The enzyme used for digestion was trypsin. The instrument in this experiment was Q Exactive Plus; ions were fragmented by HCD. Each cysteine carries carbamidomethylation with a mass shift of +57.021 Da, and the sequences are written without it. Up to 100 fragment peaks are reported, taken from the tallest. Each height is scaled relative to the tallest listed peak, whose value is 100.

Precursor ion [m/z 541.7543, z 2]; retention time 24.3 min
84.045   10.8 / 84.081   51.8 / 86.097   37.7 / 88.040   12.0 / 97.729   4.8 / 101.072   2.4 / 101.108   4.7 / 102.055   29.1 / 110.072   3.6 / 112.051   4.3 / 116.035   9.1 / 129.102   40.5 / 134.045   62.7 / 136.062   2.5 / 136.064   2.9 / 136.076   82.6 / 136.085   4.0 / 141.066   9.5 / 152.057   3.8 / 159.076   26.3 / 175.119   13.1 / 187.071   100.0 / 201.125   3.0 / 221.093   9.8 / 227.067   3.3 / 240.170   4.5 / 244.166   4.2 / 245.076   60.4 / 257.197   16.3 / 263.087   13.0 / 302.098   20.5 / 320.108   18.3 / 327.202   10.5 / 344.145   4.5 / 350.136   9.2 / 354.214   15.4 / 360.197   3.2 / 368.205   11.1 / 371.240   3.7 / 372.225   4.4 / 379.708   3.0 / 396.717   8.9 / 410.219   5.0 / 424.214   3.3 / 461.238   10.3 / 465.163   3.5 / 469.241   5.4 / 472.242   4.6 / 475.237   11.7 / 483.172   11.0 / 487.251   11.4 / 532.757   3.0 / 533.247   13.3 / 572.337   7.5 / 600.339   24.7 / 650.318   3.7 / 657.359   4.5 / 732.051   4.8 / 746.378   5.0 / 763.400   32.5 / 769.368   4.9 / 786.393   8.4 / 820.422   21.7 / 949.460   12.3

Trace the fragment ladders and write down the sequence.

The precursor, m/z 541.7543 with charge state 2+, has neutral mass 1081.494 Da.

The y series is read from the C-terminus and starts from water plus a proton (19.018):
y1 134.045: +115.027 = D
y2 263.087: +129.042 = E
y3 320.108: +57.021 = G
y4 483.172: +163.064 = Y
Remainder from the last y ion to MH+: 599.33 = an unassigned stretch

We read the b series from the N-terminus, starting from a proton (1.007):
b2 257.197: +256.190 = a gap consistent with K + K
b3 372.225: +115.028 = a gap consistent with D
b4 487.251: +115.026 = D
b5 600.339: +113.088 = L/I
b6 763.400: +163.061 = Y
b7 820.422: +57.022 = G
b8 949.460: +129.038 = E
Interval from the last b ion to the full peptide (MH+ less H2O): 115.03 = D

So far the sequence reads [256.190][115.028]DLYGED, with masses in place of the unread parts. Read L as L or I.

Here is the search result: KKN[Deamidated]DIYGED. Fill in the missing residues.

Gap 256.190 -> KK (256.190)
Gap 115.028 -> N[Deamidated] (115.027)
The peptide's calculated mass is 1081.493 Da.

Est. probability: 98%
Labelled peaks: immonium E-H2O at 84.045 | immonium K-NH3 at 84.081 | immonium L/I at 86.097 | immonium D at 88.040 | a1 at 101.108 | immonium E at 102.055 | y1-H2O at 116.035 | y1 at 134.045 | immonium Y at 136.076 | GE-CO internal at 159.076 | GE internal at 187.071 | YG internal at 221.093 | b2-NH3 at 240.170 | y2-H2O at 245.076 | b2 at 257.197 | y2 at 263.087 | y3-H2O at 302.098 | y3 at 320.108 | N[Deamidated]DI internal at 344.145 | YGE internal at 350.136 | b3-H2O at 354.214 | b3 at 372.225 | y4-H2O at 465.163 | b4-H2O at 469.241 | KN[Deamidated]DI internal at 472.242 | b8²⁺ at 475.237 | y4 at 483.172 | b4 at 487.251 | precursor-NH3²⁺ at 533.247 | a5 at 572.337 | b5 at 600.339 | b6-NH3 at 746.378 | b6 at 763.400 | b7 at 820.422 | b8 at 949.460